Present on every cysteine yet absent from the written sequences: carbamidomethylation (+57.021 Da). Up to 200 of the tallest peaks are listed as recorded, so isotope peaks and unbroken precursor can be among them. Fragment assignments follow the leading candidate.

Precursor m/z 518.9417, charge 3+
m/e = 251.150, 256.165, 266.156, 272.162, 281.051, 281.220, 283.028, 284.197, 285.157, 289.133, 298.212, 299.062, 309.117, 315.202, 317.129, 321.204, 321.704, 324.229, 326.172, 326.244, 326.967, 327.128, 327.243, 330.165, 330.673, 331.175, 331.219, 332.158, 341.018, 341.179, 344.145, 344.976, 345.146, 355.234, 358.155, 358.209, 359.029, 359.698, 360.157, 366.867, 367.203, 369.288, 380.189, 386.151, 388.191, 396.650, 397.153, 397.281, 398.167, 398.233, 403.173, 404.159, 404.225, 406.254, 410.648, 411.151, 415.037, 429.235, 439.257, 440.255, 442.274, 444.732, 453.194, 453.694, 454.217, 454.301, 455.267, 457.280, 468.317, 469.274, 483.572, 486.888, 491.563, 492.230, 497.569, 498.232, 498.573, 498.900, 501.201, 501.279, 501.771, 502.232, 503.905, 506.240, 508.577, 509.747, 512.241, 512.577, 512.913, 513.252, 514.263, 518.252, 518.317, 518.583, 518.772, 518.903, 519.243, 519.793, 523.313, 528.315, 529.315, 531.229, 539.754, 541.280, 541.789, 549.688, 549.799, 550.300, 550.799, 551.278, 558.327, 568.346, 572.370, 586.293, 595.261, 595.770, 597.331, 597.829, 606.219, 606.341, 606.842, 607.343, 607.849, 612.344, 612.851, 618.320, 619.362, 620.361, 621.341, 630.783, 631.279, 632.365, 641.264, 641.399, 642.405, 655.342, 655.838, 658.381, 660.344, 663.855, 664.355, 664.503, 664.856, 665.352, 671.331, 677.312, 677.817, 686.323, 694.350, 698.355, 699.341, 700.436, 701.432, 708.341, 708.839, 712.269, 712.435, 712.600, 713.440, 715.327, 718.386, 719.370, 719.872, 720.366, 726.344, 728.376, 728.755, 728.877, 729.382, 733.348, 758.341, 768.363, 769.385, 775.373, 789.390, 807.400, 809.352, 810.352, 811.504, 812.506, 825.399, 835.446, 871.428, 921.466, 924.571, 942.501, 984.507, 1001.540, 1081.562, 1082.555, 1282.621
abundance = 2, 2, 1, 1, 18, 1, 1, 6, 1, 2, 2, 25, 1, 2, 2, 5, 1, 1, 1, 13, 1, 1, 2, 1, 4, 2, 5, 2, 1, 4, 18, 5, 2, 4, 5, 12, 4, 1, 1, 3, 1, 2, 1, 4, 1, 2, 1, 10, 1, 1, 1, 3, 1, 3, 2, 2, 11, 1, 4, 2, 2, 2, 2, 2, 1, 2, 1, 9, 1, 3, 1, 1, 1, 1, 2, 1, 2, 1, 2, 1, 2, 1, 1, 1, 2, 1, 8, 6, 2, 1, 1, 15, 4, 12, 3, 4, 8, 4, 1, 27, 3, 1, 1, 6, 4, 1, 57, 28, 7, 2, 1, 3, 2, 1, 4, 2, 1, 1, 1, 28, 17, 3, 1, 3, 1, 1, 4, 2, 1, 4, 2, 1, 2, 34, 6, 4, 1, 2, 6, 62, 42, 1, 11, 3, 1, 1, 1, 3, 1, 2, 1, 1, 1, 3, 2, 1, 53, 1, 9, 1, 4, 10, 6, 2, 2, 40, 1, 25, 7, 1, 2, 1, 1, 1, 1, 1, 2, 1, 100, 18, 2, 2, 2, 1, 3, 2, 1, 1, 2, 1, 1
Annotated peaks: 331.219 (y2 +RR), 266.156 (y4++ +AE), 660.344 (y5 +E), 330.673 (y5++), 775.373 (y6 +D), 388.191 (y6++), 444.732 (y7++ +L), 1001.540 (y8 +L), 501.279 (y8++), 549.799 (y9++ +P), 606.341 (y10++ +L), 663.855 (y11++ +D), 728.376 (y12++ +E), 344.145 (b3 +VED), 758.341 (y6-NH3), 871.428 (y7-NH3), 984.507 (y8-NH3), 1081.562 (y9-NH3), 541.280 (y9-NH3++), 597.331 (y10-H2O++), 597.829 (y10-NH3++), 655.342 (y11-NH3++), 719.370 (y12-H2O++), 324.229 (int LPL), 326.172 (int DLP), 439.257 (int DLPL), 331.175 (y5++ iso1), 345.146 (b3 iso1), 550.300 (y9++ iso1), 550.799 (y9++ iso2), 606.842 (y10++ iso1), 607.343 (y10++ iso2), 607.849 (y10++ iso3), 664.355 (y11++ iso1), 664.856 (y11++ iso2), 665.352 (y11++ iso3), 719.872 (y12-H2O++ iso1), 728.877 (y12++ iso1), 729.382 (y12++ iso2)
Sequences that fit:
#1 VEDLPLLDEAERR (very strong, 99%)
Mods: none
Theoretical neutral mass: 1553.8049 Da
Share of listed intensity explained: 39%
Probable co-eluting peptide: LIVAIAVNPK [z=2] - 326.244 (b3), 358.209 (y3), 397.281 (b4), 457.280 (y4), 528.315 (y5), 641.399 (y6), 712.435 (y7), 811.504 (y8)

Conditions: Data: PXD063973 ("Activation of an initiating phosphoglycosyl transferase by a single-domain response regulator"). Taxon: Myxococcus xanthus DK 1622. Enzyme: trypsin. Acquired on Orbitrap Exploris 480 with HCD.